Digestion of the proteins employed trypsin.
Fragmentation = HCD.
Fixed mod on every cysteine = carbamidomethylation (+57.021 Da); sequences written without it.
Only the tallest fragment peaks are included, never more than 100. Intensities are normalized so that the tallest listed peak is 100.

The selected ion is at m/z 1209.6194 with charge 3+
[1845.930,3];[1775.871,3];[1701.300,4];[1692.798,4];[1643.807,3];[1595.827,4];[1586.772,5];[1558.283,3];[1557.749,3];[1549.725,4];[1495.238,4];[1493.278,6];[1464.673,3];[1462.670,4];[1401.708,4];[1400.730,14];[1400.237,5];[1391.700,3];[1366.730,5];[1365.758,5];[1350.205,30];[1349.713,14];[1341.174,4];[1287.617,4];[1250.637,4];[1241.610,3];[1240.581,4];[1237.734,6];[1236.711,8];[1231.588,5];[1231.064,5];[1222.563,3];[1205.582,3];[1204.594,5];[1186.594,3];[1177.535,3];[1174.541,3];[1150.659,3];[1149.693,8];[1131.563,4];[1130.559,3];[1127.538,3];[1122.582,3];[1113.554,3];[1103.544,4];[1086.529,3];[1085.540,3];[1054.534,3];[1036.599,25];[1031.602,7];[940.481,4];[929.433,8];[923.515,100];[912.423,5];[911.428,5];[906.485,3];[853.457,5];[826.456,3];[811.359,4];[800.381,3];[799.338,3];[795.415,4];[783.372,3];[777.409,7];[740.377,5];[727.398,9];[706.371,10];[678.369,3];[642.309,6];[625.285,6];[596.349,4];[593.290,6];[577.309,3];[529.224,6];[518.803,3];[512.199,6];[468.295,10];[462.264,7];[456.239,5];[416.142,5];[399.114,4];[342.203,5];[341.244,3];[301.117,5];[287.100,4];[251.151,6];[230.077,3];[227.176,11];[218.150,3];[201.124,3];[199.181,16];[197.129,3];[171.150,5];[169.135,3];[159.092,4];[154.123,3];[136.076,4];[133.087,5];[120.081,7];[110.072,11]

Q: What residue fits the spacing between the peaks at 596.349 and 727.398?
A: Subtraction gives 131.049, which matches the residue mass of methionine (M) (131.040).

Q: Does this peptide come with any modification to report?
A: No reportable modification.

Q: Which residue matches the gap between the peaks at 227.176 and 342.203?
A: The residue mass of aspartate (D) is 115.027, which matches the gap of 115.027.

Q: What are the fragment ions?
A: 218.150 -> y2 +AK, 468.295 -> y4 +HL, 596.349 -> y5 +Q, 727.398 -> y6 +M, 826.456 -> y7 +V, 923.515 -> y8 +P, 462.264 -> y8++, 1036.599 -> y9 +L, 518.803 -> y9++, 1149.693 -> y10 +L, 1236.711 -> y11 +S, 1365.758 -> y12 +E, 1595.827 -> y14 +TE, 1845.930 -> y16 +SY, 1250.637 -> y21++, 1349.713 -> y23++ +PT, 1400.237 -> y24++ +T, 1493.278 -> y25++ +W, 227.176 -> b2 +IL, 342.203 -> b3 +D, 456.239 -> b4 +N, 642.309 -> b6 +GE, 929.433 -> b8 +WT, 1127.538 -> b10 +PT, 201.124 -> y2-NH3, 906.485 -> y8-NH3, 1341.174 -> y23-NH3++, 1391.700 -> y24-NH3++, 625.285 -> b6-NH3, 811.359 -> b7-NH3, 911.428 -> b8-H2O, 912.423 -> b8-NH3, 1231.064 -> b21-NH3++, 1287.617 -> b22-NH3++, 199.181 -> a2, 169.135 -> int(PV-CO), 197.129 -> int(PV), 230.077 -> int(DN), 251.151 -> int(HL), 287.100 -> int(DNG), 301.117 -> int(NGE), 416.142 -> int(DNGE), 577.309 -> int(PTLQH), 593.290 -> int(PVMQH), 706.371 -> int(PVMQHL), 740.377 -> int(PTLQHY), 110.072 -> imm. H, 136.076 -> imm. Y, 159.092 -> imm. W, 1350.205 -> y23++ 13C, 1400.730 -> y24++ 13C

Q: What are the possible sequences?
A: {"ILDNGEWTPTLQHYLSYTEESLLPVMQHLAK": "firm"}

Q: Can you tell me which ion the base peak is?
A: The m/z 923.515 peak is y8, meaning the last 8 residues (PVMQHLAK), charge 1+.

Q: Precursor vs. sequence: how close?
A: The theoretical m/z is 1209.6115, which gives an error of +6.5 ppm.